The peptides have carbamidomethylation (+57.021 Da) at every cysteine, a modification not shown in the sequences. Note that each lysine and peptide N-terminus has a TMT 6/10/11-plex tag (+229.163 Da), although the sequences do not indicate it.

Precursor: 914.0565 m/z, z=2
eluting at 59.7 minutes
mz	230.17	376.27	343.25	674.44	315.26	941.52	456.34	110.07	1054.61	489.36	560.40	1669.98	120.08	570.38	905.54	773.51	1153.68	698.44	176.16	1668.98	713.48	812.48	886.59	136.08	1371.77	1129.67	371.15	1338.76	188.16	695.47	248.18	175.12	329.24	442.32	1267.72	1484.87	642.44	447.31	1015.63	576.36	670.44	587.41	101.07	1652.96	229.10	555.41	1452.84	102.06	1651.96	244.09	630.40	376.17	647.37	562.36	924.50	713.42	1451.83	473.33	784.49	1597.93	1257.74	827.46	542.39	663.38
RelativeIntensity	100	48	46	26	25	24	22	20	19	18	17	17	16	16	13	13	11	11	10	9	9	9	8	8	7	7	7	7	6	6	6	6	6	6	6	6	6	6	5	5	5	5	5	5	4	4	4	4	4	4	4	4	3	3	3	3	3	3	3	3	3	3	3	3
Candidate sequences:
#1 ILNQNELVNALK	99%
Modified residues: only the fixed ones
Theoretical neutral mass: 1826.1031 Da
Precursor mass error: -2.6 ppm
Bond coverage: 11 of 11
Protein match: EGF domain-specific O-linked N-acetylglucosamine transferase (EOGT, Q5NDL2)
Protein's organism: Homo sapiens
Residues whose order the peaks leave open: none
Fragment ions: immonium Q (101.07), immonium E (102.06), cleaved tag (230.17), internal NE (244.09), a1 (315.26), b1 (343.25), y1 (376.27), b2 (456.34), y2 (489.36), a3 (542.39), y3 (560.40), b3 (570.38), a4 (670.44), y4 (674.44), b4 (698.44), y5 (773.51), a5 (784.49), b5 (812.48), y6 (886.59), precursor-NH3(2+) (905.54), b6-NH3 (924.50), b6 (941.52), y7 (1015.63), b7 (1054.61), y8 (1129.67), b8 (1153.68), y9 (1257.74), b9 (1267.72), b10 (1338.76), y10 (1371.77), b11 (1451.83), b11 13C (1452.84), y11 (1484.87)

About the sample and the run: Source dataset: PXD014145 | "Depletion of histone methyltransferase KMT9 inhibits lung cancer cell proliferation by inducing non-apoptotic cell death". This sample is of Homo sapiens origin. The sample: strain: A549; material: cells; time: 3 days after transfection; medium: DMEM with 10% fetal calf serum; mixed conditions: siControl and siKMT9alpha knock-down, 4 replicates each. Digest: trypsin. Acquired on Q Exactive with HCD.